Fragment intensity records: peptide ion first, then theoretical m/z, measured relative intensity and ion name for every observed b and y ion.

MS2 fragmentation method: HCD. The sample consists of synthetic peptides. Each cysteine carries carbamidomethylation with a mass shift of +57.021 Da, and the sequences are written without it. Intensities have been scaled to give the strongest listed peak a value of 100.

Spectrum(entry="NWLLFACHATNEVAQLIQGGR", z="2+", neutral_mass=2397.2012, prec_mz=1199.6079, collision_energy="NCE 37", mzs=np.array([175.12, 289.16, 301.13, 414.21, 417.22, 527.30, 530.30, 643.39, 771.45, 842.48, 941.55, 1184.64, 1285.69, 1356.72, 1493.78, 1653.81, 1724.85, 1871.92]), intensities=np.array([32, 27, 82, 100, 29, 14, 26, 25, 18, 30, 19, 18, 40, 49, 25, 32, 33, 11]), annotation=["y1", "y3", "b2", "b3", "y4", "b4", "y5", "y6", "y7", "y8", "y9", "y11", "y12", "y13", "y14", "y15", "y16", "y17"])

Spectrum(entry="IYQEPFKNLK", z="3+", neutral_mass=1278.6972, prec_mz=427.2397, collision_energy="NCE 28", mzs=np.array([147.11, 260.20, 277.15, 373.73, 374.24, 405.21, 438.25, 567.30, 583.81, 649.40, 746.46, 875.50, 1003.56, 1020.51]), intensities=np.array([9, 4, 5, 17, 15, 1, 1, 2, 100, 6, 80, 34, 3, 4]), annotation=["y1", "y2", "b2", "y6 2+", "y3", "b3", "y7 2+", "b9 2+", "y9 2+", "y5", "y6", "y7", "y8", "b8"])

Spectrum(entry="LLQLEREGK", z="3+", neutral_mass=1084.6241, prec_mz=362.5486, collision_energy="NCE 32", mzs=np.array([147.11, 204.13, 227.18, 245.14, 309.66, 333.18, 355.23, 366.21, 430.24, 486.78, 489.28, 618.32, 731.40, 859.46]), intensities=np.array([14, 27, 8, 4, 3, 5, 2, 12, 9, 6, 24, 60, 100, 18]), annotation=["y1", "y2", "b2", "y4 2+", "y5 2+", "y3", "b3", "y6 2+", "y7 2+", "y8 2+", "y4", "y5", "y6", "y7"])

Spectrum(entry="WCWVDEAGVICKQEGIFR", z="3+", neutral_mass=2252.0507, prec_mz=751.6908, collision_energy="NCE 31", mzs=np.array([175.12, 311.17, 322.19, 347.12, 435.27, 439.25, 492.29, 519.26, 533.20, 575.81, 621.34, 625.34, 653.85, 689.37, 749.39, 753.89, 811.40, 860.94, 877.49, 953.98, 1033.99, 1037.52, 1150.60, 1249.67, 1306.69, 1377.73, 1506.77, 1621.80]), intensities=np.array([17, 2, 12, 91, 2, 5, 24, 17, 14, 14, 20, 5, 27, 35, 38, 27, 88, 85, 24, 100, 26, 55, 50, 9, 24, 12, 5, 8]), annotation=["y1", "y5 2+", "y2", "b2", "y3", "y7 2+", "y4", "y8 2+", "b3", "y9 2+", "y5", "y10 2+", "y11 2+", "y12 2+", "y6", "y13 2+", "y14 2+", "y15 2+", "y7", "y16 2+", "y17 2+", "y8", "y9", "y10", "y11", "y12", "y13", "y14"])

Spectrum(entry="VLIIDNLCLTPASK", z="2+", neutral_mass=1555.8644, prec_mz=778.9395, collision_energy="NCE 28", mzs=np.array([147.11, 213.16, 234.14, 305.18, 326.24, 402.23, 439.33, 503.28, 559.78, 616.32, 668.40, 672.86, 776.40, 889.48, 1003.52, 1118.55, 1231.64, 1344.72]), intensities=np.array([7, 87, 7, 2, 54, 50, 4, 16, 4, 29, 2, 16, 21, 14, 11, 100, 57, 20]), annotation=["y1", "b2", "y2", "y3", "b3", "y4", "b4", "y5", "y10 2+", "y11 2+", "b6", "y12 2+", "y7", "y8", "y9", "y10", "y11", "y12"])

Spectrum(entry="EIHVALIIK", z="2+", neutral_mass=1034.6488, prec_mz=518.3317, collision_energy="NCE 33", mzs=np.array([147.11, 243.13, 260.20, 373.28, 380.19, 397.27, 453.81, 479.26, 486.36, 550.30, 557.40, 656.47, 663.38, 776.47, 793.53, 889.55]), intensities=np.array([49, 2, 31, 7, 34, 100, 7, 12, 6, 24, 31, 35, 40, 16, 20, 1]), annotation=["y1", "b2", "y2", "y3", "b3", "y7 2+", "y8 2+", "b4", "y4", "b5", "y5", "y6", "b6", "b7", "y7", "b8"])

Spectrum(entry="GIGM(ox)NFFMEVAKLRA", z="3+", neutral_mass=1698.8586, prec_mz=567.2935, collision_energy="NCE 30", mzs=np.array([171.11, 228.13, 244.17, 246.16, 279.69, 329.22, 359.24, 375.17, 393.75, 459.27, 487.34, 532.80, 558.37, 606.33, 657.44, 663.36, 736.87, 765.38, 786.48, 917.52, 1064.59, 1211.66, 1325.70]), intensities=np.array([18, 10, 2, 5, 2, 4, 7, 2, 2, 12, 9, 23, 19, 18, 12, 45, 10, 100, 15, 20, 15, 5, 2]), annotation=["b2", "b3", "y4 2+", "y2", "y5 2+", "y6 2+", "y3", "b4", "y7 2+", "y8 2+", "y4", "y9 2+", "y5", "y10 2+", "y6", "y11 2+", "y12 2+", "y13 2+", "y7", "y8", "y9", "y10", "y11"])

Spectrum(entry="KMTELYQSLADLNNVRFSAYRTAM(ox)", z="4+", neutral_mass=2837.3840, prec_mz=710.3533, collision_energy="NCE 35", mzs=np.array([166.05, 181.10, 237.09, 260.14, 338.14, 383.69, 447.72, 490.23, 491.24, 494.24, 559.77, 603.32, 609.31, 657.30, 666.33, 704.36, 723.35, 728.34, 766.38, 779.89, 834.43, 837.41, 872.93, 894.44, 929.47, 962.44, 972.98, 981.47, 1037.01, 1094.56, 1280.62]), intensities=np.array([27, 5, 4, 3, 2, 5, 5, 9, 9, 2, 5, 47, 5, 5, 9, 4, 33, 6, 31, 42, 1, 63, 100, 9, 17, 2, 28, 16, 3, 2, 2]), annotation=["y1", "b3 2+", "y2", "b2", "y3", "b6 2+", "b7 2+", "b4", "b8 2+", "y4", "y9 2+", "b5", "y10 2+", "y5", "y11 2+", "b18 3+", "y12 2+", "y6", "b6", "y13 2+", "b21 3+", "y14 2+", "y15 2+", "b7", "y16 2+", "y8", "y17 2+", "b8", "y18 2+", "b9", "b11"])

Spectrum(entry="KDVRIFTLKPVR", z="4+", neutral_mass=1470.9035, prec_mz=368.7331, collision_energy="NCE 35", mzs=np.array([175.12, 186.12, 244.13, 274.19, 371.24, 380.23, 410.27, 430.75, 448.61, 499.34, 612.42, 713.47, 759.45, 860.50]), intensities=np.array([31, 21, 1, 19, 100, 2, 3, 2, 3, 9, 3, 1, 2, 2]), annotation=["y1", "y3 2+", "b2", "y2", "y3", "b6 2+", "y10 3+", "b7 2+", "y11 3+", "y4", "y5", "y6", "b6", "b7"])